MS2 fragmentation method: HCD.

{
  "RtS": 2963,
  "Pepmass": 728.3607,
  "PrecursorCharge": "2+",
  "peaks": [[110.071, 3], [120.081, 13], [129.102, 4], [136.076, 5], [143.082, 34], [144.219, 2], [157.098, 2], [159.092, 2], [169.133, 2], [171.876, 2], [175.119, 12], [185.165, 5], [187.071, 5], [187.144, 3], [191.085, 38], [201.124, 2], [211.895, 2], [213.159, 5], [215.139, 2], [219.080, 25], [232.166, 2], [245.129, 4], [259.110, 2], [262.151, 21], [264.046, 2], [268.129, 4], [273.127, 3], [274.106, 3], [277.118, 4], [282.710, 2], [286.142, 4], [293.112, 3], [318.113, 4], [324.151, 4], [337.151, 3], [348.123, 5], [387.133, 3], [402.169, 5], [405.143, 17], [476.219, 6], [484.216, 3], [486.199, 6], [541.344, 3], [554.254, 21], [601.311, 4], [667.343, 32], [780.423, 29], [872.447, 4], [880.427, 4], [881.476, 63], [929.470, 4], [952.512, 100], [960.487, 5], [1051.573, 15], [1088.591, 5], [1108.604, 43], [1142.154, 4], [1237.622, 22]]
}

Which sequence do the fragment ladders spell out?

The precursor's neutral mass is 1454.707 Da, given m/z 728.3607 and charge 2+.

For the y series, read from the C-terminus and start from water plus a proton (19.018):
y1 175.119: +156.101 = R
y2 262.151: +87.032 = S
y4 554.254: +292.103 = a gap that may be E + Y (this step gives no order)
y5 667.343: +113.089 = L/I
y6 780.423: +113.080 = L/I
y7 881.476: +101.053 = T
y8 952.512: +71.036 = A
y9 1051.573: +99.061 = V
y10 1108.604: +57.031 = G
What remains between the final y ion and the whole peptide (MH+)? 347.11 = residues not identified by this step

b series, reading in from the N-terminus, initial value a proton (1.007):
b2 219.080: +218.073 = a gap that may be A + M(+15.99), or M + S (this step gives no order)
b3 348.123: +129.043 = E
b4 405.143: +57.020 = G

Reading, N- to C-terminus: [218.073 Da]EGVATLL[292.103 Da]SR (unresolved stretches are given as masses). L = Leu or Ile.

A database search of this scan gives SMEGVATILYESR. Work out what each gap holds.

- SM: calculated 218.073, observed 218.073
- YE: calculated 292.106, observed 292.103
Its calculated mass is 1454.708 Da, and the precursor gives 1454.707.

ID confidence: 99%
Explained peaks: 129.102 int GV-CO | 136.076 imm Y | 157.098 int GV | 175.119 y1 | 187.071 int EG | 187.144 int TI-CO | 191.085 a2 | 215.139 int TI | 219.080 b2 | 245.129 y2-NH3 | 262.151 y2 | 268.129 int EGV-H2O | 286.142 int EGV | 293.112 int YE | 318.113 int MEG | 348.123 b3 | 387.133 b4-H2O | 405.143 b4 | 486.199 b5-H2O | 554.254 y4 | 667.343 y5 | 780.423 y6 | 881.476 y7 | 952.512 y8 | 1051.573 y9 | 1108.604 y10